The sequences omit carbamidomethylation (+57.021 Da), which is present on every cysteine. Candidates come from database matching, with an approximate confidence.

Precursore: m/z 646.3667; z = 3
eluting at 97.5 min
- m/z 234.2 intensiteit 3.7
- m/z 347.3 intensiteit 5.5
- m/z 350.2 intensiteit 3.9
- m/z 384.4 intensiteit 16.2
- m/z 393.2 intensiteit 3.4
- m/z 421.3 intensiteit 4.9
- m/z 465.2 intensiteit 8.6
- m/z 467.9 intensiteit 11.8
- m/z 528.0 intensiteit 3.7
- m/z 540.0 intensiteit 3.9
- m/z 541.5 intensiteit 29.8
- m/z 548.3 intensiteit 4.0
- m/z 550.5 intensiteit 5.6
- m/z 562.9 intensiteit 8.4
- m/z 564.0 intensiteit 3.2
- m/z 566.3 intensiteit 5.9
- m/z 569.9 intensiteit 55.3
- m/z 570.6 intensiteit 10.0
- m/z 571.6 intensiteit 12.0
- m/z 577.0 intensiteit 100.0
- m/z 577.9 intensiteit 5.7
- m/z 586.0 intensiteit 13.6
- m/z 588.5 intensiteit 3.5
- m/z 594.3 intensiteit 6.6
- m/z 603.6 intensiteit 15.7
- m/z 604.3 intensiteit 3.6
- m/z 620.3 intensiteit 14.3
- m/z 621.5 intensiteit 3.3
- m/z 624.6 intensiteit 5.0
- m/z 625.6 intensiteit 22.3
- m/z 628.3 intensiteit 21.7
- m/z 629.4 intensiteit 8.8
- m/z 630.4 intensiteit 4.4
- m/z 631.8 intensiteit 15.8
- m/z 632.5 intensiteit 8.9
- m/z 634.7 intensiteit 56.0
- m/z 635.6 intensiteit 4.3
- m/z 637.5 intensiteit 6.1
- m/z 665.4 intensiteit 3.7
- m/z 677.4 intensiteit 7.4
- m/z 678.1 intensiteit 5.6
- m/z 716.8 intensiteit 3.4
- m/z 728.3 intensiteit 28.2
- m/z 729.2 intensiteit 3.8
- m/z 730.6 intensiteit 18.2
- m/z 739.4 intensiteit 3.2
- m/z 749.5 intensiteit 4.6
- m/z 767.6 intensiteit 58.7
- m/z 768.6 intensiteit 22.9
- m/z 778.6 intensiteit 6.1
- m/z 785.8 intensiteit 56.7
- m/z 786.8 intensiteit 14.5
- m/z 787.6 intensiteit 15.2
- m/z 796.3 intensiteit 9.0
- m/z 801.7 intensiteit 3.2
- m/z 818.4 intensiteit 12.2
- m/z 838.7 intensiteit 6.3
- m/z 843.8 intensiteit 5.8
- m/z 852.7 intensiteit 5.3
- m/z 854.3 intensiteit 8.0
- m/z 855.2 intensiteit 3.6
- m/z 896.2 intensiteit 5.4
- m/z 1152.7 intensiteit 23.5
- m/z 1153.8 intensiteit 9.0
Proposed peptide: ETHDTVIRFAPPLIISK (0.99)
PTMs: none | Protein: Ornithine aminotransferase (rocD, P38021) | Precursor neutral mass: 1936.078 Da | Order not fixed by the main ion series: R8-F9, P12-L13, S16-K17
Explained peaks: 234.2 y2, 347.3 y3, 350.2 b3-H2O, 384.4 y7++, 465.2 b4-H2O, 467.9 b8-H2O++, 541.5 b9-H2O++, 550.5 b9++, 569.9 y15+++, 571.6 y10++, 577.0 b10-H2O++, 586.0 b10++, 603.6 y16+++, 628.3 y11++, 634.7 b11++, 665.4 b6-H2O, 677.4 y12++, 728.3 y13++, 730.6 b13-H2O++, 739.4 b13++, 749.5 y7-H2O, 767.6 y7, 768.6 y7 isotope, 785.8 y14++, 796.3 b7 or b14++, 838.7 y8, 852.7 b15++, 854.3 y15++

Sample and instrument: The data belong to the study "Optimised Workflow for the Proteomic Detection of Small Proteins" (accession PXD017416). Biological source: Bacillus subtilis subsp. subtilis str. 168. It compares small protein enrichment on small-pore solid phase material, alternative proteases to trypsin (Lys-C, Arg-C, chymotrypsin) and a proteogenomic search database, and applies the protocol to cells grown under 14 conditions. Sample details: strain: 168 trp+; material: cells; extract: Lys-C digest; method: LTQ Orbitrap Elite, CID. Enzyme used for proteolysis: trypsin. The spectra were recorded with CID fragmentation. Low-resolution MS/MS; allow 0.5 m/z on fragment masses.